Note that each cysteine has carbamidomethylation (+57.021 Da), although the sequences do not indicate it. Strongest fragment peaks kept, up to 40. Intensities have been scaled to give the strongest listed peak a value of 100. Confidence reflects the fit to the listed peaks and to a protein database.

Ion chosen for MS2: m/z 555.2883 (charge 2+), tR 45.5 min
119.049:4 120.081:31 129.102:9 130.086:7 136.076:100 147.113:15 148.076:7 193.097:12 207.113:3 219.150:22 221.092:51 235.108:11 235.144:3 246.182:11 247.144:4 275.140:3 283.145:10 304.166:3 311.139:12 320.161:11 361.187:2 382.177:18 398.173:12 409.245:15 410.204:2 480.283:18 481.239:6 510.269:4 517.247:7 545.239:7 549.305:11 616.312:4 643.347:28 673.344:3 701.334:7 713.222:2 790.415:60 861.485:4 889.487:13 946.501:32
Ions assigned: y(1) +K (147.113) | y(2) +V (246.182) | y(3) +Y (409.245) | y(4) +A (480.283) | y(5) +Y (643.347) | y(6) +F (790.415) | y(7) +V (889.487) | y(8) +G (946.501) | b(2) +YG (221.092) | b(3) +V (320.161) | b(6) +FYA (701.334) | y(1)-18 (129.102) | y(1)-17 (130.086) | a(2) (193.097) | int(YA-28) (207.113) | int(VF-28) (219.150) | int(YA) (235.108) | int(VF) (247.144) | int(FY-28) (283.145) | int(GVF) (304.166) | int(FY) (311.139) | int(FYA) (382.177) | int(YAY) (398.173) | int(FYAY) (545.239) | imm. F (120.081) | imm. Y (136.076)
Proposed peptides:
1) YGVFYAYVK (prob. 99%)
Elemental formula: C57H76N10O13
Explained intensity: 89%
Bond coverage: 8 of 8
Source protein: V-type proton ATPase subunit d 2 (ATP6V0D2, Q8N8Y2)
Protein positions: 311-319
Taxon: Homo sapiens
Measured neutral mass: 1108.562 Da

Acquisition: Organism: Homo sapiens. The peptide ions were fragmented by HCD.